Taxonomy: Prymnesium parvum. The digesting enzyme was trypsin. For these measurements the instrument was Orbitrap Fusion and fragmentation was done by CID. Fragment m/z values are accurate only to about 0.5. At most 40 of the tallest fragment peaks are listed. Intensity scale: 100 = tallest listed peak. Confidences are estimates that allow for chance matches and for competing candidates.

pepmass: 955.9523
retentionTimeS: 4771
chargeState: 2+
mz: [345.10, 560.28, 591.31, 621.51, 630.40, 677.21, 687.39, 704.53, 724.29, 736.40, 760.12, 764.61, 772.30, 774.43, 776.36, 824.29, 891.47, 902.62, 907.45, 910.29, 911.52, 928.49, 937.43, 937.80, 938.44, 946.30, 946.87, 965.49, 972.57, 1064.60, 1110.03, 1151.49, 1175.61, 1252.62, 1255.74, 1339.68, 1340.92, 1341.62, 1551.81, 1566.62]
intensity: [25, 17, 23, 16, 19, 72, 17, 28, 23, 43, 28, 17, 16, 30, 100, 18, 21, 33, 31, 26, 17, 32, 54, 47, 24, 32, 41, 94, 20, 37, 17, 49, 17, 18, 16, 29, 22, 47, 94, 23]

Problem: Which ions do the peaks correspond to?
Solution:
- 345.10: y3
- 621.51: y5
- 736.40: y6
- 760.12: b8
- 776.36: y14++
- 928.49: b10-H2O
- 946.30: b10
- 946.87: parent-H2O++
- 965.49: y8
- 1064.60: y9
- 1151.49: y10
- 1175.61: b12
- 1252.62: y11
- 1339.68: y12
- 1551.81: y14
- 1566.62: b15

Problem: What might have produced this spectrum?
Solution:
* SSGQPDSTSVTQDYLLGR (confidence 99%)

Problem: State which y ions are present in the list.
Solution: y3, y5, y6, y8, y9, y10, y11, y12 and y14.